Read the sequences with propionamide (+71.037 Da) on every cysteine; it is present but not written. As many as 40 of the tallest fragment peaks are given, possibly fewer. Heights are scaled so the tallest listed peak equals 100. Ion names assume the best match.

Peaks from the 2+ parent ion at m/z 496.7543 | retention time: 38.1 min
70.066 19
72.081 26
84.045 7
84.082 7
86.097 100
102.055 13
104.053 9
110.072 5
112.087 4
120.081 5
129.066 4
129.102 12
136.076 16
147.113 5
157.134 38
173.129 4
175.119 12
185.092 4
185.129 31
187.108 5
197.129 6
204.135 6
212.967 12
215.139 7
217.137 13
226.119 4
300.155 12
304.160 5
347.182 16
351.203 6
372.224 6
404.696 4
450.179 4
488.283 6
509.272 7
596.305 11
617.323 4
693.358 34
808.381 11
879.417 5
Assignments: 147.113 [y1 +K]; 204.135 [y2 +G]; 351.203 [y3 +F]; 509.272 [y5 +GT]; 596.305 [y6 +S]; 693.358 [y7 +P]; 347.182 [y7^2]; 808.381 [y8 +D]; 404.696 [y8^2]; 879.417 [y9 +A]; 185.129 [b2 +LA]; 300.155 [b3 +D]; 129.102 [y1-H2O]; 187.108 [y2-NH3]; 157.134 [a2]; 185.092 [internal PS]; 70.066 [imm. P]; 84.082 [imm. K-NH3]; 86.097 [imm. L/I]; 120.081 [imm. F]
Best candidate: LADPSGTFGK
How sure: very high, 99%
Calculated monoisotopic mass: 991.4975 Da | Mass error: -3.4 ppm | Share of listed intensity explained: 67% | Organism: Bos taurus | Precursor neutral mass: 991.494 Da | Cleavage: one end was not made by the enzyme | Stretches of unproven order: G6-T7

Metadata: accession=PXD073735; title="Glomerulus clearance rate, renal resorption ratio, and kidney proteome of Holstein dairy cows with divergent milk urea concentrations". The material is from Bos taurus. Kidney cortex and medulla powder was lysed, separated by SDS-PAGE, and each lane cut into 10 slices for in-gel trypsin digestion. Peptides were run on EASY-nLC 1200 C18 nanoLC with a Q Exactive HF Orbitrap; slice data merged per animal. The sample: strain: German Holstein; material: kidney cortex and medulla; medium: total mixed ration, 15% crude protein. The proteins underwent trypsin digestion. Source instrument: Q Exactive HF.